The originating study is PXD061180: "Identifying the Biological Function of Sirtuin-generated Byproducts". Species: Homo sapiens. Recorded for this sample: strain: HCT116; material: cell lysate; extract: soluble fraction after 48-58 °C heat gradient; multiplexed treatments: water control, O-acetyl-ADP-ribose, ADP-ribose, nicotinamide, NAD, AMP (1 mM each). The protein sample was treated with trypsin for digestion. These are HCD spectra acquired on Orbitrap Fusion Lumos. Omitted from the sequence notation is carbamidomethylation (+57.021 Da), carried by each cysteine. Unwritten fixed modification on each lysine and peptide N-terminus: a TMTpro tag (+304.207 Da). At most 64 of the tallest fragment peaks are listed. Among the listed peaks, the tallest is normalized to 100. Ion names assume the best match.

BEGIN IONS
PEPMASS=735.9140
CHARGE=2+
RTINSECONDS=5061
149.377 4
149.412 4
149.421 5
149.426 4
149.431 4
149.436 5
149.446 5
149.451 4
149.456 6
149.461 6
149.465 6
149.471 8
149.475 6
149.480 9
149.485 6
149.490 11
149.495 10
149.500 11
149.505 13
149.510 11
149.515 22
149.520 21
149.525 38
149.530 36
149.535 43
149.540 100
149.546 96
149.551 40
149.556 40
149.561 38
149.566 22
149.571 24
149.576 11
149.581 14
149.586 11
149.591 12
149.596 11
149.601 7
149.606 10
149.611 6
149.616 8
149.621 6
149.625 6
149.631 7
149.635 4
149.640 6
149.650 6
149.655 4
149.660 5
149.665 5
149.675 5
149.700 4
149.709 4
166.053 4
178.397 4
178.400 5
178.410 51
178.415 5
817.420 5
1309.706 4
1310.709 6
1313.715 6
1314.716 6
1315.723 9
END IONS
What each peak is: -
Assignment: no reliable match
Neutral mass: 1469.813 Da